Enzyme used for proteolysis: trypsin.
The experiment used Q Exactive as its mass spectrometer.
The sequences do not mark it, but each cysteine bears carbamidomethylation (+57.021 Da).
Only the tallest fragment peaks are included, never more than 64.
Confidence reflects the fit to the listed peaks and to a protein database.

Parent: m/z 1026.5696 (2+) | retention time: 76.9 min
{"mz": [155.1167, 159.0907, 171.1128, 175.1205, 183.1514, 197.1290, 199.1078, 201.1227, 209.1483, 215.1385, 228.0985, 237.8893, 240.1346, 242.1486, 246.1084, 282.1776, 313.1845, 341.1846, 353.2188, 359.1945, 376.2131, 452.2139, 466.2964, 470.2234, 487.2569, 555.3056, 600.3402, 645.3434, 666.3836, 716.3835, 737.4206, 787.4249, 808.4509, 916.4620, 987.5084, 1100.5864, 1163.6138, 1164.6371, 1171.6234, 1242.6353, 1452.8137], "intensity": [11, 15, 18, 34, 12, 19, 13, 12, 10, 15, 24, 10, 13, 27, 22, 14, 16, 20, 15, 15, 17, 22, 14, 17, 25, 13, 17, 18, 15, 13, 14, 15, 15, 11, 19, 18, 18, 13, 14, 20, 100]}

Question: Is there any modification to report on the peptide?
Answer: Negative.

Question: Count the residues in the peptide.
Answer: Residue count: 21.

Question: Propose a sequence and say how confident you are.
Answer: TGSLQLPLAALAEAAAEVQAK (99%)

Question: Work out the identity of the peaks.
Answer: 201.1227 y2-NH3, 228.0985 b3-H2O, 242.1486 internal LQ, 246.1084 b3, 341.1846 b4-H2O, 353.2188 internal PLAA, 359.1945 b4, 470.2234 b5-NH3, 487.2569 b5, 600.3402 b6, 716.3835 y7, 787.4249 y8, 916.4620 y9, 987.5084 y10, 1100.5864 y11, 1171.6234 y12, 1452.8137 y15

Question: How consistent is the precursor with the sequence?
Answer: The calculated m/z comes out at 1026.5704, for an error of -0.8 ppm.

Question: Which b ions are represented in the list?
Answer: b3, b4, b5 and b6.

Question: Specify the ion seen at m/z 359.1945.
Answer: m/z: 359.1945 | Ion: b4 | Description: the first 4 residues (TGSL), charge 1+

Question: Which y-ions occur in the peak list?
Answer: y7, y8, y9, y10, y11, y12 and y15.